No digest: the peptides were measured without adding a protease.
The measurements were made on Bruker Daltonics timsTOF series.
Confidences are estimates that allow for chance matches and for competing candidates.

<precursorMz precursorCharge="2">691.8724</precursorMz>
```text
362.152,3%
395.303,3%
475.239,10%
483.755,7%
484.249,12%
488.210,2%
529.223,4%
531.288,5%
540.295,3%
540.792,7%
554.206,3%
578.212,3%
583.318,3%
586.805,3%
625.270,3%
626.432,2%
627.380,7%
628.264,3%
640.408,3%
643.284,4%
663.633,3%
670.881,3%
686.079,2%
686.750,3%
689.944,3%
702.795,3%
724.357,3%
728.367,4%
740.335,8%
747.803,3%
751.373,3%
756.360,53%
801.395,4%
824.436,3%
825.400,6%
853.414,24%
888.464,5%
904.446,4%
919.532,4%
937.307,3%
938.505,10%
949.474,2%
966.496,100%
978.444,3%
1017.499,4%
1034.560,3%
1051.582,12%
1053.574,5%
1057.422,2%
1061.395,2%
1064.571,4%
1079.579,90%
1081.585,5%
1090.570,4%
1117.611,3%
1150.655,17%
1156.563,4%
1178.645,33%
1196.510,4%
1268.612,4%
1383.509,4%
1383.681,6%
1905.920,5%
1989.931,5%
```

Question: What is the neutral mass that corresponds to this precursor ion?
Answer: The m/z less the proton mass (1.00728), all multiplied by 2, is 1381.730 Da.

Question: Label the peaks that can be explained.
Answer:
627.38  y5
643.28  b5
756.36  b6
853.41  b7
966.50  b8
483.76  b8++
1079.58  b9
540.30  b9++
1178.65  b10
625.27  b5-H2O
949.47  b8-NH3
475.24  b8-NH3++
531.29  b9-H2O++
728.37  a6
938.51  a8
1051.58  a9
1150.66  a10

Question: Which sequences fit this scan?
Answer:
1) NERENLPLIVW, probability 0.99

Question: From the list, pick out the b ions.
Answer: b5, b6, b7, b8, b9 and b10.

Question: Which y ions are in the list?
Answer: y5.

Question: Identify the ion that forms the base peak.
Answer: The signal at m/z 966.496 is annotated b8: the first 8 residues (NERENLPL), charge 1+.